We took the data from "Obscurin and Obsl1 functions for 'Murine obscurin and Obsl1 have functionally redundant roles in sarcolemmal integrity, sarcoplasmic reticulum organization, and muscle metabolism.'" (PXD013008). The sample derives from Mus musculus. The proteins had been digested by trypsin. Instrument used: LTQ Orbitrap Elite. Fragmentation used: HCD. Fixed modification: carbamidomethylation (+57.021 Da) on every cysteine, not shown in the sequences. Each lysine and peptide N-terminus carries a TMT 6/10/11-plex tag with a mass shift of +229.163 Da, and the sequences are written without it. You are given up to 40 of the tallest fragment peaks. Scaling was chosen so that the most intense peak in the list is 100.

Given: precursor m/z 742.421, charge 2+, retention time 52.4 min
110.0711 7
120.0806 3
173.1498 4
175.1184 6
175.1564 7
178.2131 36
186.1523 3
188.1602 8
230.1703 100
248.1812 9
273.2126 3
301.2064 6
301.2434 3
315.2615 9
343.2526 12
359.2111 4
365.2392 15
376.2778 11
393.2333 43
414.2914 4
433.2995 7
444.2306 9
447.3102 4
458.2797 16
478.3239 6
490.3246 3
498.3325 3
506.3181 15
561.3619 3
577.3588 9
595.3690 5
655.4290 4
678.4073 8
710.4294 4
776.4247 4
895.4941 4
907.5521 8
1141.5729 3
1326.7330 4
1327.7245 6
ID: LDFGNFQGK [99%]
PTMs: only the fixed ones
Calculated monoisotopic mass: 1482.8237 Da
Share of listed intensity explained: 42%
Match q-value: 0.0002
Order not fixed by the main ion series: F3-N5
Peaks accounted for:
| m/z | ion |
|---|---|
| 120.0806 | imm(F) |
| 230.1703 | tag ion |
| 315.2615 | a1 |
| 343.2526 | b1 |
| 376.2778 | y1 |
| 433.2995 | y2 |
| 458.2797 | b2 |
| 561.3619 | y3 |
| 577.3588 | a3 |
| 776.4247 | b5 |
| 1141.5729 | y8 |